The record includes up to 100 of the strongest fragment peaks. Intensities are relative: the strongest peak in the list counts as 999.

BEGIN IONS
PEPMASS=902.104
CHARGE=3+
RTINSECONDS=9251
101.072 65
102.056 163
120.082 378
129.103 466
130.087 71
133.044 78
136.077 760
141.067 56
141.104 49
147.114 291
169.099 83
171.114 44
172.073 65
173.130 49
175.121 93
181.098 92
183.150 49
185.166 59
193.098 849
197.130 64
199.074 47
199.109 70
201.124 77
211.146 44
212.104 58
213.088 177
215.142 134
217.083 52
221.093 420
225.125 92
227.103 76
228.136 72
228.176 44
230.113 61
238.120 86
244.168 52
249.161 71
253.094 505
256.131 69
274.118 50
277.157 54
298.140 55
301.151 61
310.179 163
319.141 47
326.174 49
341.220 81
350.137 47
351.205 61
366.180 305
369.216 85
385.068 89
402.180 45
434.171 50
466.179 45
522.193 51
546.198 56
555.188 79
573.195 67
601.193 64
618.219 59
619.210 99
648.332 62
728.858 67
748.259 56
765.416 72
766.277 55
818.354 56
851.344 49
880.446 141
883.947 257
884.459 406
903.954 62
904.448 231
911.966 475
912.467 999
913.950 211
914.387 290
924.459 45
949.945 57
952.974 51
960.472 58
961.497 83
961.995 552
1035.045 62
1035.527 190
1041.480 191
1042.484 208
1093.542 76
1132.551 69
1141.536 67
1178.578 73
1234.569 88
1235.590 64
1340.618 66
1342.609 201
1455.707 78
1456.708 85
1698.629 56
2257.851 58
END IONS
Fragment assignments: E immonium 102.06, F immonium 120.08, y(1)-H2O 129.10, y(1)-NH3 130.09, C(cam) immonium 133.04, Y immonium 136.08, y(1) 147.11, PT-CO internal 171.11, NG internal 172.07, IS-CO internal 173.13, PT-H2O internal 181.10, a(2) 193.10, TI-H2O internal 197.13, PT internal 199.11, IS internal 201.12, PN(+0.98) internal 213.09, TI internal 215.14, b(2) 221.09, GPT-H2O internal 238.12, GPT internal 256.13, SNV internal 301.15, y(2) 310.18, GNF internal 319.14, b(3) 350.14, GPTI internal 369.22, b(6)-NH3 618.22, y(15)++ 883.95, y(16)-NH3++ 903.95, y(16)++ 912.47, y(7) 914.39, y(17)-H2O++ 952.97, y(17)++ 962.00, y(18)++ 1035.53, y(8) 1042.48, y(9) 1141.54, y(11) 1342.61, y(12) 1455.71, y(12) isotope 1456.71
Interpretation: GYENGNFVGPTIISNVKPN(+0.98)MTC(+57.02)YK - almost certain, 99%
Modified residues: deamidation on N19 and carbamidomethylation on C22
Molecular formula: C119H182N30O38S2
Calculated mass: 2703.2673 Da
Protein match: Methylmalonate-semialdehyde/malonate-semialdehyde dehydrogenase [acylating], mitochondrial (ALDH6A1, Q02252)
Protein positions: 392-415
Protein's organism: Homo sapiens
Measured neutral mass: 2703.290 Da

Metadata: Sample species: Homo sapiens. The sample: method: Q Exactive, LC-MS/MS. Proteolytic enzyme: trypsin. Dissociation method: HCD.